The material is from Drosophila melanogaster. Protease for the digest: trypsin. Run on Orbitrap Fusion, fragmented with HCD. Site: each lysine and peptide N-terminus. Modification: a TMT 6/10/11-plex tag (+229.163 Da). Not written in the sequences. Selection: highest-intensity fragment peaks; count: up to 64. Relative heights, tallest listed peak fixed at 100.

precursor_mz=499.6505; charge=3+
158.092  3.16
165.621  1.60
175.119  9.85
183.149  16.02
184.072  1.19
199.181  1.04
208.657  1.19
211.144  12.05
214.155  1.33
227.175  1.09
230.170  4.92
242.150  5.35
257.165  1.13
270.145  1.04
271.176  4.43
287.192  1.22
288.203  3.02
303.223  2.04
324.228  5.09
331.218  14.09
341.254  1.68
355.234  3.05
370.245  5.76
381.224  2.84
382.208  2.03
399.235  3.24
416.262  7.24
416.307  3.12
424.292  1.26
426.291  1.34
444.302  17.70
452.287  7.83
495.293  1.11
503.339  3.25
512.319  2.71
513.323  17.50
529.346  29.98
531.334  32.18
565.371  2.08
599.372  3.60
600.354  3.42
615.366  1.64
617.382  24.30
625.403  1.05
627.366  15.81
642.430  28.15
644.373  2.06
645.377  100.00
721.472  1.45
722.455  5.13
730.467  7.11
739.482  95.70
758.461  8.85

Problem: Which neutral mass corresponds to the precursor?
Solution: 1495.930 Da. Working: subtract the proton mass 1.00728 from the m/z, then multiply by 3.

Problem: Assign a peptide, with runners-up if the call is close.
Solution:
1. TLSNIPLLQIR 0.99

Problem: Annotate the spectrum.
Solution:
158.09,y1-NH3
175.12,y1
183.15,int(IP-CO)
199.18,int(LL-CO)
211.14,int(IP)
214.16,int(LQ-CO)
227.18,int(LL)
230.17,tag ion
242.15,int(LQ)
271.18,y2-NH3
288.20,y2
303.22,a1
324.23,int(IPL)
331.22,b1
355.23,int(LLQ)
370.25,y6 2+
399.24,y3-NH3
416.26,y3
416.31,a2
426.29,b2-H2O
444.30,b2
452.29,int(PLLQ)
503.34,a3
512.32,y4-NH3
513.32,b3-H2O
529.35,y4
531.33,b3
565.37,int(PLLQI)
617.38,a4
625.40,y5-NH3
627.37,b4-H2O
642.43,y5
645.38,b4
722.46,y6-NH3
730.47,a5
739.48,y6
758.46,b5

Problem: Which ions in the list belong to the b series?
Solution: b1, b2, b3, b4 and b5.

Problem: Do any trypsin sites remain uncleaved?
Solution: No.

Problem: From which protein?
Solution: Ubiquitin-fold modifier-conjugating enzyme 1 (Ufc1, Q7K1Z5), residues 9 to 19.